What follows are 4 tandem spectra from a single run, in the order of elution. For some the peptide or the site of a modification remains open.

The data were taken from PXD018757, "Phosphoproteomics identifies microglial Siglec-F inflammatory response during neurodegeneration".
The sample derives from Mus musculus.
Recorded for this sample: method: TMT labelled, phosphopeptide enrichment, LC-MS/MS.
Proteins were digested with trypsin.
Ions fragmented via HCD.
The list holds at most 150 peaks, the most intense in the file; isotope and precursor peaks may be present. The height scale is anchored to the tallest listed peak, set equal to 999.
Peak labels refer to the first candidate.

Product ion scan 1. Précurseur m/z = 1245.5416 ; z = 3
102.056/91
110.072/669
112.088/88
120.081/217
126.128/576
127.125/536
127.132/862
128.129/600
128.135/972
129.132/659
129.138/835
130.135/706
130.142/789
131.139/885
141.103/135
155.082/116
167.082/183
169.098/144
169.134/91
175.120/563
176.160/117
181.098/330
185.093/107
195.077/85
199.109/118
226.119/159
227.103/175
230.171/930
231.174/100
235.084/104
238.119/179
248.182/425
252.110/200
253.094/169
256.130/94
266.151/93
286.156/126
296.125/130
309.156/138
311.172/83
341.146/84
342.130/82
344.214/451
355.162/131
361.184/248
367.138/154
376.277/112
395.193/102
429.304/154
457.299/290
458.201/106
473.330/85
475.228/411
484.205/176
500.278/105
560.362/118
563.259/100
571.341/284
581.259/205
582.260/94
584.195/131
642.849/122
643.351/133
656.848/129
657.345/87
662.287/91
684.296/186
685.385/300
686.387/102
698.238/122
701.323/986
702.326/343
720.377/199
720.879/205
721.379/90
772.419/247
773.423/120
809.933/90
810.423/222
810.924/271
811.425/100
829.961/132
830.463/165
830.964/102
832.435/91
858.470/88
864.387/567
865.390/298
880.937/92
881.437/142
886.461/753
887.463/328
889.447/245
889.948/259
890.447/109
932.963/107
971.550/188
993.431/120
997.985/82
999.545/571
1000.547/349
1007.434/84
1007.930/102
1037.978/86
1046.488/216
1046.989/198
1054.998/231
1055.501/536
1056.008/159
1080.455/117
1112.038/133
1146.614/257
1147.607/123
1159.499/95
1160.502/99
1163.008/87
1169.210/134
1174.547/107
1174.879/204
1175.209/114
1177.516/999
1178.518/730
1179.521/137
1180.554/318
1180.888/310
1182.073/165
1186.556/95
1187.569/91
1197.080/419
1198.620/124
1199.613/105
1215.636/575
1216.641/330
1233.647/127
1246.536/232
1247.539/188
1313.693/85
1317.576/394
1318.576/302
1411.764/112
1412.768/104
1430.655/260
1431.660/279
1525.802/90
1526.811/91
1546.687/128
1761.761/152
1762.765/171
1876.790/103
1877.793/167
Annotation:
- E immonium, 102.056
- H immonium, 110.072
- R-NH3 immonium, 112.088
- F immonium, 120.081
- reporter ion, 126.128
- reporter ion, 127.125
- reporter ion, 127.132
- reporter ion, 128.129
- reporter ion, 128.135
- reporter ion, 129.132
- reporter ion, 129.138
- reporter ion, 130.135
- reporter ion, 130.142
- reporter ion, 131.139
- internal PS-H2O, 167.082
- y_1, 175.120
- y_3 2+, 181.098
- internal PS, 185.093
- internal PE-CO, 199.109
- internal PE, 227.103
- intact tag, 230.171
- intact tag isotope, 231.174
- y_4 2+, 238.119
- internal NH, 252.110
- internal HD, 253.094
- internal PVN, 311.172
- internal PEN, 341.146
- b_1, 344.214
- y_3, 361.184
- internal NHD, 367.138
- a_2, 429.304
- b_2, 457.299
- y_4-NH3, 458.201
- y_4, 475.228
- internal PVNHD, 563.259
- b_3, 571.341
- y_6-NH3, 684.296
- b_4, 685.385
- b_4 isotope, 686.387
- y_6, 701.323
- y_6 isotope, 702.326
- b_5, 772.419
- b_5 isotope, 773.423
- a_6, 858.470
- y_7, 864.387
- y_7 isotope, 865.390
- b_6, 886.461
- b_6 isotope, 887.463
- b_14-H3PO4 2+, 889.447
- b_14-H3PO4 2+ isotope, 889.948
- b_14-H3PO4 2+ 2nd isotope, 890.447
- b_15-H3PO4 2+, 932.963
- a_7, 971.550
- y_8, 993.431
- b_7, 999.545
- b_7 isotope, 1000.547
- y_18-H3PO4 2+, 1007.434
- y_18-H3PO4 2+ isotope, 1007.930
- b_17-H3PO4 2+, 1054.998
- b_17-H3PO4 2+ isotope, 1055.501
- b_17-H3PO4 2+ 2nd isotope, 1056.008
- y_9, 1080.455
- b_8, 1146.614
- y_10-H2O, 1159.499
- y_10-H2O isotope, 1160.502
- y_10, 1177.516
- y_10 isotope, 1178.518
- y_10 2nd isotope, 1179.521
- b_9-H3PO4, 1215.636
- b_9-H3PO4 isotope, 1216.641
- y_12-H3PO4, 1317.576
- y_12-H3PO4 isotope, 1318.576
- b_11-H3PO4, 1411.764
- b_11-H3PO4 isotope, 1412.768
- y_13-H3PO4, 1430.655
- y_13-H3PO4 isotope, 1431.660
- b_12-H3PO4, 1525.802
- b_12-H3PO4 isotope, 1526.811
- y_16-H3PO4, 1761.761
- y_16-H3PO4 isotope, 1762.765
- y_17-H3PO4, 1876.790
- y_17-H3PO4 isotope, 1877.793
Peptide candidates: {"[TMT6plex]-NLNNSNLFS[Phospho]PVNHDSEDLAS[Phospho]PSEYPENGER": "high"}
Intensity explained: 73%
Protein's organism: Mus musculus
Observed mass: 3733.603 Da
Stretches of unproven order: S9-S20, P25-E26, G28-E29

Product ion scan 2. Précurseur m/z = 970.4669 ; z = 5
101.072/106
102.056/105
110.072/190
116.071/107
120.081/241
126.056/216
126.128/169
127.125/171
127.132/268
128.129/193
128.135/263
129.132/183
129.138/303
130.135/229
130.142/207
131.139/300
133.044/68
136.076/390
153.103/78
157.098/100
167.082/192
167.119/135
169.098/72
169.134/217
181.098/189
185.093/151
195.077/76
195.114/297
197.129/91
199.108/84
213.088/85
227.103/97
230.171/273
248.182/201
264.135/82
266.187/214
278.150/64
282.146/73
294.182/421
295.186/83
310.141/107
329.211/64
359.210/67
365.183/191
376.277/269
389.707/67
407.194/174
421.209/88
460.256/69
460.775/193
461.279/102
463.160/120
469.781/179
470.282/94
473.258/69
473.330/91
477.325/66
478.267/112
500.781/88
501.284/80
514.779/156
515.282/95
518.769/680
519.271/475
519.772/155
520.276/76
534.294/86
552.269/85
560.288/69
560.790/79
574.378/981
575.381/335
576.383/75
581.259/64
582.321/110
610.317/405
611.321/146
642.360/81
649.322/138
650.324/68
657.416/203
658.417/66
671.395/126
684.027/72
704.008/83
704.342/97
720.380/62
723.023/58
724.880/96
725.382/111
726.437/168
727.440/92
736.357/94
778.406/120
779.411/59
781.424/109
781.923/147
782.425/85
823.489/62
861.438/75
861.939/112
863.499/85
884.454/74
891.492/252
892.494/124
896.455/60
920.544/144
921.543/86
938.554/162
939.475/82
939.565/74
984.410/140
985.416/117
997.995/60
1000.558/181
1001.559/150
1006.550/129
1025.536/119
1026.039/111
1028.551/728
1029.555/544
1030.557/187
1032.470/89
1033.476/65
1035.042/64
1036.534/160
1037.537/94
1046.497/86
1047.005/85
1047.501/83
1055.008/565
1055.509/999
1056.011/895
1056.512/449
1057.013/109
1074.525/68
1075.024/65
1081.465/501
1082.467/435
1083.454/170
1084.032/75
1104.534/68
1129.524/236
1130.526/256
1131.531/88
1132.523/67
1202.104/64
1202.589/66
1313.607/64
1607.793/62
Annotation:
- Q immonium, 101.072
- E immonium, 102.056
- H immonium, 110.072
- F immonium, 120.081
- reporter ion, 126.128
- reporter ion, 127.125
- reporter ion, 127.132
- reporter ion, 128.129
- reporter ion, 128.135
- reporter ion, 129.132
- reporter ion, 129.138
- reporter ion, 130.135
- reporter ion, 130.142
- reporter ion, 131.139
- C(cam) immonium, 133.044
- Y immonium, 136.076
- intact tag, 230.171
- internal PSP-H2O, 264.135
- internal PSP, 282.146
- internal PPV, 294.182
- internal PPV isotope, 295.186
- internal DPP, 310.141
- y_4-H3PO4 2+, 329.211
- b_1, 359.210
- y_1, 376.277
- b_6 2+, 389.707
- internal PPPD, 407.194
- internal PPPE, 421.209
- internal T[Phospho]PPS, 463.160
- y_7-H3PO4 2+, 469.781
- y_7-H3PO4 2+ isotope, 470.282
- b_3, 473.258
- y_2, 477.325
- internal PPVPS, 478.267
- b_8 2+, 514.779
- b_8 2+ isotope, 515.282
- y_7 2+, 518.769
- y_7 2+ isotope, 519.271
- y_7 2+ 2nd isotope, 519.772
- internal PPPDL, 520.276
- internal PPPEL, 534.294
- internal PPDLE, 552.269
- y_8-H3PO4 2+, 560.288
- y_8-H3PO4 2+ isotope, 560.790
- y_3, 574.378
- y_3 isotope, 575.381
- y_3 2nd isotope, 576.383
- a_4, 582.321
- b_4, 610.317
- b_4 isotope, 611.321
- internal PPPDLE, 649.322
- internal PPPDLE isotope, 650.324
- y_4-H3PO4, 657.416
- y_4-H3PO4 isotope, 658.417
- b_12 2+, 724.880
- b_12 2+ isotope, 725.382
- b_6, 778.406
- b_6 isotope, 779.411
- b_13 2+, 781.424
- b_13 2+ isotope, 781.923
- b_13 2+ 2nd isotope, 782.425
- b_14 2+, 861.438
- b_14 2+ isotope, 861.939
- a_7, 863.499
- b_7, 891.492
- b_7 isotope, 892.494
- y_7-H3PO4, 938.554
- y_6, 939.475
- y_7-H3PO4 isotope, 939.565
- a_8, 1000.558
- a_8 isotope, 1001.559
- b_8, 1028.551
- b_8 isotope, 1029.555
- b_8 2nd isotope, 1030.557
- y_7, 1036.534
- y_7 isotope, 1037.537
- b_18-NH3 2+, 1046.497
- b_18-NH3 2+ isotope, 1047.005
- b_18-NH3 2+ 2nd isotope, 1047.501
- b_18 2+, 1055.008
- b_18 2+ isotope, 1055.509
- b_18 2+ 2nd isotope, 1056.011
- b_18 2+ 3rd isotope, 1056.512
- y_21-NH3 2+, 1313.607
Peptide candidates: {"[TMT6plex]-EGGHPALHPPPELC[Carbamidomethyl]SQGDPPVPSPPPDLESYFT[Phospho]PPST[Phospho]PTK[TMT6plex]": "low", "[TMT6plex]-EGGHPALHPPPELC[Carbamidomethyl]SQGDPPVPS[Phospho]PPPDLESYFTPPST[Phospho]PTK[TMT6plex]": "very low", "[TMT6plex]-EGGHPALHPPPELC[Carbamidomethyl]SQGDPPVPSPPPDLESY[Phospho]FTPPST[Phospho]PTK[TMT6plex]": "very low", "[TMT6plex]-EGGHPALHPPPELC[Carbamidomethyl]SQGDPPVPSPPPDLES[Phospho]YFTPPST[Phospho]PTK[TMT6plex]": "very low"}
Positional isomers that this scan does not fully resolve.
Protein's organism: Mus musculus
Observed mass: 4847.298 Da

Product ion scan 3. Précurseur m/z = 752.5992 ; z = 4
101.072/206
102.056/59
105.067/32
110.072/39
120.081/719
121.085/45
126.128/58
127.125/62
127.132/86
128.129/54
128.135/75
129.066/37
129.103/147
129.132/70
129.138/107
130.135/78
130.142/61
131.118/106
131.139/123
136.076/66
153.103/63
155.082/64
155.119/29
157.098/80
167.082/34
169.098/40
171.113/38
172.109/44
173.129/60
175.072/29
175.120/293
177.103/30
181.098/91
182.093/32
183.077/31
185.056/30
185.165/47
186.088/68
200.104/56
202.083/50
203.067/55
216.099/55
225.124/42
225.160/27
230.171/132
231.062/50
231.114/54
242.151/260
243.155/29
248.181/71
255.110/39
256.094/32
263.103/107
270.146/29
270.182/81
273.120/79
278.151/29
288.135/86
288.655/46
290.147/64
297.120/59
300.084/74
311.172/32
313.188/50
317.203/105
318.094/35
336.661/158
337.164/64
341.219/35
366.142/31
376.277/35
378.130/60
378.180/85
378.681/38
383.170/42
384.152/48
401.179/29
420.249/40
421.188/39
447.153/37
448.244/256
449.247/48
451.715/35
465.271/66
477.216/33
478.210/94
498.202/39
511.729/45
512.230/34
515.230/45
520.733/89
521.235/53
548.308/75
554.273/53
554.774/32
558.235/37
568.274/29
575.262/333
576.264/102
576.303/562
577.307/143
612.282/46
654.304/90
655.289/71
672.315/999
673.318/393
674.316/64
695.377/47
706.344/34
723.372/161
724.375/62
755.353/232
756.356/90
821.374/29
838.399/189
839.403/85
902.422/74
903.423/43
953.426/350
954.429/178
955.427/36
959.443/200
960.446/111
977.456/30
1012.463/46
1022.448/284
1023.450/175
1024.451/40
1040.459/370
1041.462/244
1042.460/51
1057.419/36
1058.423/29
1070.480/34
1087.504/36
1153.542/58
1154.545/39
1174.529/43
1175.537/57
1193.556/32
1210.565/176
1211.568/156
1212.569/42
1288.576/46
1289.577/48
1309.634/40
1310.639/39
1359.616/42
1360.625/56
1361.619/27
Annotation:
- Q immonium, 101.072
- F immonium, 120.081
- F immonium isotope, 121.085
- reporter ion, 126.128
- reporter ion, 127.125
- reporter ion, 127.132
- reporter ion, 128.129
- reporter ion, 128.135
- internal GV-CO, 129.103
- reporter ion, 129.132
- reporter ion, 129.138
- reporter ion, 130.135
- reporter ion, 130.142
- reporter ion, 131.139
- internal PG, 155.082
- internal GV, 157.098
- internal IG, 171.113
- internal QA-CO, 172.109
- internal DS-CO, 175.072
- y_1, 175.120
- internal DS-H2O, 185.056
- internal AN, 186.088
- internal QA, 200.104
- internal NS, 202.083
- internal DS, 203.067
- internal SQ, 216.099
- intact tag, 230.171
- internal DD, 231.062
- internal LQ, 242.151
- internal LQ isotope, 243.155
- internal FD, 263.103
- internal IGV, 270.182
- y_2-NH3, 273.120
- y_5 2+, 288.135
- y_2, 290.147
- internal DDS-H2O, 300.084
- internal LQA, 313.188
- b_1, 317.203
- internal DDS, 318.094
- y_6 2+, 336.661
- y_6 2+ isotope, 337.164
- internal VLQ, 341.219
- internal FDD, 378.130
- y_7-H3PO4 2+, 378.180
- y_7-H3PO4 2+ isotope, 378.681
- internal QANS, 401.179
- a_2, 420.249
- y_3, 421.188
- b_2, 448.244
- b_2 isotope, 449.247
- y_8-H3PO4 2+, 451.715
- y_4, 478.210
- internal PPGMD, 498.202
- a_3, 548.308
- y_5-NH3, 558.235
- y_5, 575.262
- y_5 isotope, 576.264
- b_3, 576.303
- b_3 isotope, 577.307
- y_6-H2O, 654.304
- y_6-NH3, 655.289
- y_6, 672.315
- y_6 isotope, 673.318
- y_6 2nd isotope, 674.316
- a_4, 695.377
- b_4-NH3, 706.344
- b_4, 723.372
- b_4 isotope, 724.375
- y_7-H3PO4, 755.353
- y_7-H3PO4 isotope, 756.356
- b_5-NH3, 821.374
- b_5, 838.399
- b_5 isotope, 839.403
- y_8-H3PO4, 902.422
- y_8-H3PO4 isotope, 903.423
- b_6, 953.426
- b_6 isotope, 954.429
- b_6 2nd isotope, 955.427
- y_9-H3PO4, 959.443
- y_9-H3PO4 isotope, 960.446
- a_7, 1012.463
- b_7-H2O, 1022.448
- b_7-H2O isotope, 1023.450
- b_7-H2O 2nd isotope, 1024.451
- b_7, 1040.459
- b_7 isotope, 1041.462
- b_7 2nd isotope, 1042.460
- y_9, 1057.419
- y_9 isotope, 1058.423
- y_10-H3PO4, 1087.504
- b_8, 1153.542
- b_8 isotope, 1154.545
- y_11-H3PO4, 1174.529
- y_11-H3PO4 isotope, 1175.537
- b_9, 1210.565
- b_9 isotope, 1211.568
- b_9 2nd isotope, 1212.569
- y_12-H3PO4, 1288.576
- y_12-H3PO4 isotope, 1289.577
- b_10, 1309.634
- b_10 isotope, 1310.639
- y_13-H3PO4, 1359.616
- y_13-H3PO4 isotope, 1360.625
- y_13-H3PO4 2nd isotope, 1361.619
Peptide candidates: {"[TMT6plex]-SMQFDDSIGVLQANSQGFT[Phospho]PPGMDR": "high"}
Intensity explained: 85%
Protein's organism: Mus musculus
Observed mass: 3006.368 Da
Stretches of unproven order: L11-Q16, G17-T19

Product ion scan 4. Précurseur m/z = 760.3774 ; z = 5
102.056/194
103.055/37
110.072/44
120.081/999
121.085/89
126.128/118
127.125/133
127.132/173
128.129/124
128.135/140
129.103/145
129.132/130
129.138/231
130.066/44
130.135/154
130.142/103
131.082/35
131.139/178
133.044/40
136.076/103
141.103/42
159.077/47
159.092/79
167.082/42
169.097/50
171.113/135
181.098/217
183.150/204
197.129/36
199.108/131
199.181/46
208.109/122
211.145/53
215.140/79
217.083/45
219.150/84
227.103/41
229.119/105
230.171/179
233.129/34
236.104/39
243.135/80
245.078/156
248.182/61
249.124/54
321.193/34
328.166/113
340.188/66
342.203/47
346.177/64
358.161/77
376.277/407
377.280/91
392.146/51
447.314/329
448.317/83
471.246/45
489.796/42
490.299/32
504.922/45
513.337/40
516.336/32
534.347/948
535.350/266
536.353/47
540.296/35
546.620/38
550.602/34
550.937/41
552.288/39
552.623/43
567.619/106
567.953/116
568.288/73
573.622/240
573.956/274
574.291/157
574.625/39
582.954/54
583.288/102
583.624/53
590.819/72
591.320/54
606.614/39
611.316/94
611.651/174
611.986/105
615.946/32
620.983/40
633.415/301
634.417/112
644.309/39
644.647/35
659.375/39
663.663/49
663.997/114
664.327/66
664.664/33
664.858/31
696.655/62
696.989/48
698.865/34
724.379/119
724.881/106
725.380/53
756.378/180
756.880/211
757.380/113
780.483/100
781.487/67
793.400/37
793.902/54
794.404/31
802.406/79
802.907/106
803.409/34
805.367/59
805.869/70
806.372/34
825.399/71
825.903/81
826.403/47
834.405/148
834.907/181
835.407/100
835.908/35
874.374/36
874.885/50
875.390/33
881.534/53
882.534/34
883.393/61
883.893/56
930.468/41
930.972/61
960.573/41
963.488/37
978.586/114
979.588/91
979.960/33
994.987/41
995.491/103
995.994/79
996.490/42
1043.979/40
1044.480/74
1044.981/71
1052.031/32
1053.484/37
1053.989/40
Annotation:
- E immonium, 102.056
- F immonium, 120.081
- F immonium isotope, 121.085
- reporter ion, 126.128
- reporter ion, 127.125
- reporter ion, 127.132
- reporter ion, 128.129
- reporter ion, 128.135
- reporter ion, 129.132
- reporter ion, 129.138
- reporter ion, 130.135
- reporter ion, 130.142
- reporter ion, 131.139
- intact tag, 230.171
- internal FPT-H2O, 328.166
- internal PIE, 340.188
- internal IID, 342.203
- internal FPT, 346.177
- internal IDE, 358.161
- y_1, 376.277
- y_1 isotope, 377.280
- internal DEF, 392.146
- y_2, 447.314
- y_2 isotope, 448.317
- internal EIID, 471.246
- y_7 2+, 489.796
- y_7 2+ isotope, 490.299
- y_3-H2O, 516.336
- y_3, 534.347
- y_3 isotope, 535.350
- y_3 2nd isotope, 536.353
- b_5 2+, 540.296
- b_6 2+, 590.819
- b_6 2+ isotope, 591.320
- y_4, 633.415
- y_4 isotope, 634.417
- b_8-H3PO4 2+, 698.865
- b_9-H3PO4 2+, 756.378
- b_9-H3PO4 2+ isotope, 756.880
- b_9-H3PO4 2+ 2nd isotope, 757.380
- y_5, 780.483
- y_5 isotope, 781.487
- b_9 2+, 805.367
- b_9 2+ isotope, 805.869
- b_9 2+ 2nd isotope, 806.372
- y_6, 881.534
- y_6 isotope, 882.534
- b_11-H3PO4 2+, 883.393
- b_11-H3PO4 2+ isotope, 883.893
- y_7-H2O, 960.573
- y_7, 978.586
- y_7 isotope, 979.588
Peptide candidates: {"[TMT6plex]-M[Oxidation]K[TMT6plex]ESETFS[Phospho]DSS[Phospho]PIEIIDEFPTFVSAK[TMT6plex]": "low", "[TMT6plex]-M[Oxidation]K[TMT6plex]ESET[Phospho]FSDSS[Phospho]PIEIIDEFPTFVSAK[TMT6plex]": "very low", "[TMT6plex]-M[Oxidation]K[TMT6plex]ESETFS[Phospho]DS[Phospho]SPIEIIDEFPTFVSAK[TMT6plex]": "very low"}
Positional isomers that this scan does not fully resolve.
Protein's organism: Mus musculus
Observed mass: 3796.851 Da